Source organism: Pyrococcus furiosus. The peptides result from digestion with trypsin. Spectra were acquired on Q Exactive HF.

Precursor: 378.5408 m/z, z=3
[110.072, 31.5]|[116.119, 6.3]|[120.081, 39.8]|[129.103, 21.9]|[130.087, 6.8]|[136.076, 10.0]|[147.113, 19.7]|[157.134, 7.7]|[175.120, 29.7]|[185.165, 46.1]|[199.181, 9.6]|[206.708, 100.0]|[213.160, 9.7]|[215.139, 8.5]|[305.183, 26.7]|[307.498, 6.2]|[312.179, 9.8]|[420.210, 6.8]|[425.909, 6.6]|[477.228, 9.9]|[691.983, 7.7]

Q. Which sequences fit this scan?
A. VIITETGDGTK 0.99

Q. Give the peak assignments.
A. 147.113 y1 | 305.183 y3 | 420.210 y4 | 477.228 y5 | 213.160 b2 | 129.103 y1-H2O | 130.087 y1-NH3 | 185.165 a2

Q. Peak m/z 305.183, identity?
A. You are looking at y3 at m/z 305.183, which corresponds to the last 3 residues (GTK), charge 1+.